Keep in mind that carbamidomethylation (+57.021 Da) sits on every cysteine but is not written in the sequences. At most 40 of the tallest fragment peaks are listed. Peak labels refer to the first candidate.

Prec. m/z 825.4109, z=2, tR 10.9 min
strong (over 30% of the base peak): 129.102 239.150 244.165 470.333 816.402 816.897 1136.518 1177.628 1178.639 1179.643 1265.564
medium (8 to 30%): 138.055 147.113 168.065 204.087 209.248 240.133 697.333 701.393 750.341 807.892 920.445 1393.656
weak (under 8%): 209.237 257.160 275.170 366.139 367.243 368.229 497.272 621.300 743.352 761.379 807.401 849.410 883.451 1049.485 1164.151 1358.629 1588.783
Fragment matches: y1 +K = 147.113 | y2 +Q = 275.170 | y4 +W(+31.99)Q = 621.300 | y5 +E = 750.341 | y6 +V = 849.410 | y7 +A = 920.445 | y8 +E = 1049.485 | y9 +S = 1136.518 | y10 +E = 1265.564 | y11 +K = 1393.656 | y11^2 = 697.333 | y12^2 +K = 761.379 | b2 +QK = 257.160 | y1-H2O = 129.102 | b2-H2O = 239.150 | b2-NH3 = 240.133 | b3-H2O = 367.243 | b3-NH3 = 368.229 | b4-NH3 = 497.272 | b8-NH3 = 883.451 | b11-NH3 = 1358.629 | b12-H2O^2 = 743.352 | parent-H2O^2 = 816.402 | parent-NH3^2 = 816.897
Potential peptides:
- QKKESEAVEW(+31.99)QQK, 90%
Mods: dioxidation on W10
Molecular formula: C70H112N20O26
Intensity explained: 58%
Bonds covered: 11 of 12
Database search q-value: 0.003
Protein match: Moesin (MSN, P26038)
Residues: 436-448
Organism: Homo sapiens
Observed mass: 1648.807 Da

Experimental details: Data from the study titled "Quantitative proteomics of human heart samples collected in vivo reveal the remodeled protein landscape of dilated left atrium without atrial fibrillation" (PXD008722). Source species: Homo sapiens. The peptides result from digestion with trypsin. Mass spectrometer Q Exactive, fragmentation HCD.